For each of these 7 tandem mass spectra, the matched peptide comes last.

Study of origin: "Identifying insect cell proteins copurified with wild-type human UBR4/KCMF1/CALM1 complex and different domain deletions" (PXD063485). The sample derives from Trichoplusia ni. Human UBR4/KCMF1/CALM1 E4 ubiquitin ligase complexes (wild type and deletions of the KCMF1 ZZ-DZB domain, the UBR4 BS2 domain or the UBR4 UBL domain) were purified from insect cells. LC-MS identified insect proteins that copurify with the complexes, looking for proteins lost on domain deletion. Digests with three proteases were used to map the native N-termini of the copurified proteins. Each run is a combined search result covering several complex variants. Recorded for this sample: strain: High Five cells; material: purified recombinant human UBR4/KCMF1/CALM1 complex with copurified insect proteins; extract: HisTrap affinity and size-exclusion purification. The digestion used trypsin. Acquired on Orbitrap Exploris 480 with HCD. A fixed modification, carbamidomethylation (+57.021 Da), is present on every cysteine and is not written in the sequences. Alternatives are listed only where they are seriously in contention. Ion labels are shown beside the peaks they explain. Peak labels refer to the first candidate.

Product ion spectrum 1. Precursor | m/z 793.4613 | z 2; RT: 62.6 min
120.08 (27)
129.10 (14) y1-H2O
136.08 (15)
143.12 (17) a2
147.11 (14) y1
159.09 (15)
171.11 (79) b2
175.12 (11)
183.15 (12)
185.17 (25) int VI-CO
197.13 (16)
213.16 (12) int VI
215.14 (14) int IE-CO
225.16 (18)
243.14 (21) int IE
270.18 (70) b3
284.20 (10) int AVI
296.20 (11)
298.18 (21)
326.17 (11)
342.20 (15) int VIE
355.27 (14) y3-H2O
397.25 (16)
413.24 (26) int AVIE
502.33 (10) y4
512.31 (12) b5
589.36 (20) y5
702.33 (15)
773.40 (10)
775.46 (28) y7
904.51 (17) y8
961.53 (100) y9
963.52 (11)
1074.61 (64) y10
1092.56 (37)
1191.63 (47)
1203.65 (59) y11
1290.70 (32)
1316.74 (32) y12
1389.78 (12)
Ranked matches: {"VAVIELGESVSELIK": "90%"}

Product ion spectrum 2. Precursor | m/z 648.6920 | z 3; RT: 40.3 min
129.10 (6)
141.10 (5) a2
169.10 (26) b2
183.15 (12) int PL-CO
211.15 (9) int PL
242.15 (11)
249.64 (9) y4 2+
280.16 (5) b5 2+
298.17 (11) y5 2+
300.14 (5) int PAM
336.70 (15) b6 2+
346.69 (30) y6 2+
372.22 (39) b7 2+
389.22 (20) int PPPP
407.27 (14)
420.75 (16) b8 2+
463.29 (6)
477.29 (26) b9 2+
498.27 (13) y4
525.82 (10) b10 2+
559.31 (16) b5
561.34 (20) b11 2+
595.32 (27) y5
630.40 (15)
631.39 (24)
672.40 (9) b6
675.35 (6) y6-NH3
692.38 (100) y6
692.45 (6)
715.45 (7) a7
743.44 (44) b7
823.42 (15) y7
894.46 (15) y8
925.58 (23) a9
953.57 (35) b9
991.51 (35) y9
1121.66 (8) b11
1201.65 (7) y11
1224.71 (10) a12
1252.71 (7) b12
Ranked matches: {"APRPHLAPLPAMPPPPER": "99%"}

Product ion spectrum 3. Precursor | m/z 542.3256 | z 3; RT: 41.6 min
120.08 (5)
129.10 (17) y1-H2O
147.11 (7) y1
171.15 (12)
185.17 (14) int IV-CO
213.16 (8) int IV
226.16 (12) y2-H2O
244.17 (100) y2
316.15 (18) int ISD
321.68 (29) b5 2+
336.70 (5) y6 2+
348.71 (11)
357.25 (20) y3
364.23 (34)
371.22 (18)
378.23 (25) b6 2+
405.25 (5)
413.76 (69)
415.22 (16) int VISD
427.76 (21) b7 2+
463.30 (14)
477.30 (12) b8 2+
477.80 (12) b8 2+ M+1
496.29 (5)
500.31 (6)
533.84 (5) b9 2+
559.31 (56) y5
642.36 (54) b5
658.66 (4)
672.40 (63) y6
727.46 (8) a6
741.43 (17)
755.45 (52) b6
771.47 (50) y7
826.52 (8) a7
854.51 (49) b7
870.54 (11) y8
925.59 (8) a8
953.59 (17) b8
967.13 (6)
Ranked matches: {"LKREDIVVISDLPK": "99%"}

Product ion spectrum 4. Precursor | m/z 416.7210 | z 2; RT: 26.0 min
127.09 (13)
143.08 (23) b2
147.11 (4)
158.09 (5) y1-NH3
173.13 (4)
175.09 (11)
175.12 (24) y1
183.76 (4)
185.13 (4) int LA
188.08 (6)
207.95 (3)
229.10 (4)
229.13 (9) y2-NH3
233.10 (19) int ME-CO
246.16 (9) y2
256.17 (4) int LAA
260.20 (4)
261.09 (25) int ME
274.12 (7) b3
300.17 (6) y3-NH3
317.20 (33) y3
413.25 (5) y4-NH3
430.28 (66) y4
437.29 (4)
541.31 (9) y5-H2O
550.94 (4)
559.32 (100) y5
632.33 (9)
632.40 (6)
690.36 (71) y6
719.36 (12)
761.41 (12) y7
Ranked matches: {"AAMELAAR": "99%"}

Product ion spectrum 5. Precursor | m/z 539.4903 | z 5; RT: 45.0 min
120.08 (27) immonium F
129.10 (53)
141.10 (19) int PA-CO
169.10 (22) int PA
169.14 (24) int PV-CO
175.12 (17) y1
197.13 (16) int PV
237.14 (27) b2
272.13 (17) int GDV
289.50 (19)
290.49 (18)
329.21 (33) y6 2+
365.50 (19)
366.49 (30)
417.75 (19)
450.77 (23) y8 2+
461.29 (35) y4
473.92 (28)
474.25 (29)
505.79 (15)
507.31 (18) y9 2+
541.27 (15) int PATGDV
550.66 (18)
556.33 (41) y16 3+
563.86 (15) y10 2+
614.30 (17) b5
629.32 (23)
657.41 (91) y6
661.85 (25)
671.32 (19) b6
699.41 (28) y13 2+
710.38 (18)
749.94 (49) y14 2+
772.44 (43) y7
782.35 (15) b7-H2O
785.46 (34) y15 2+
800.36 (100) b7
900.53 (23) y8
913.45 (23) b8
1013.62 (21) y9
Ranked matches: {"VHTEFGEINPATGDVIIKDPVTGKR": "99%"}

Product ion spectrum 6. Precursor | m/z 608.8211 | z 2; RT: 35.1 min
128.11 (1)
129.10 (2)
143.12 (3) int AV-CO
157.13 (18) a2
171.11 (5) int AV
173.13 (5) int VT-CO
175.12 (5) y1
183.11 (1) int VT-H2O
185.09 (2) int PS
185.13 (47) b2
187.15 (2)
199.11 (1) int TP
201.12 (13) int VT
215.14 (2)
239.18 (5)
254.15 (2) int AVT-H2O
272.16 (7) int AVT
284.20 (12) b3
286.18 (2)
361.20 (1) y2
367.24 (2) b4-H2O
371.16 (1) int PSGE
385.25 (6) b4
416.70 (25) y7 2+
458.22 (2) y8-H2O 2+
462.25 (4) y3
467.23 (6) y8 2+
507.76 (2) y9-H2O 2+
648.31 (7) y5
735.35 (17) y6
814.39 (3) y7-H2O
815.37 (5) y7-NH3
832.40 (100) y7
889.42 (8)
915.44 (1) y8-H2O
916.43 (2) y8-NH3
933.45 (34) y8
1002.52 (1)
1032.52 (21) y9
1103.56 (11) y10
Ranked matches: {"IAVTPSGETWR": "99%"}

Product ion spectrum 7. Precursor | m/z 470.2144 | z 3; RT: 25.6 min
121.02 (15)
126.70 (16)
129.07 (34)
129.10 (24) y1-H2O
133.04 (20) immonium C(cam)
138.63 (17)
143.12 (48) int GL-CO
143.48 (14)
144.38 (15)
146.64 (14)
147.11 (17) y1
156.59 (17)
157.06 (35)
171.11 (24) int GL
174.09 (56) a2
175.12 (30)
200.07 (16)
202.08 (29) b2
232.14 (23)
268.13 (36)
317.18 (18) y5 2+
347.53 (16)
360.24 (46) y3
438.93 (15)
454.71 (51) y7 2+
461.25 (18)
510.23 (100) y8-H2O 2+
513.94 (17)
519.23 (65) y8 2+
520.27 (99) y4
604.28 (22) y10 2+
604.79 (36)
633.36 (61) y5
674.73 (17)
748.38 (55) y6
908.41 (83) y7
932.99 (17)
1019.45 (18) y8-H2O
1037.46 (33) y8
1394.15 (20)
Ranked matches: {"NSGLECDLCGRK": "99%"}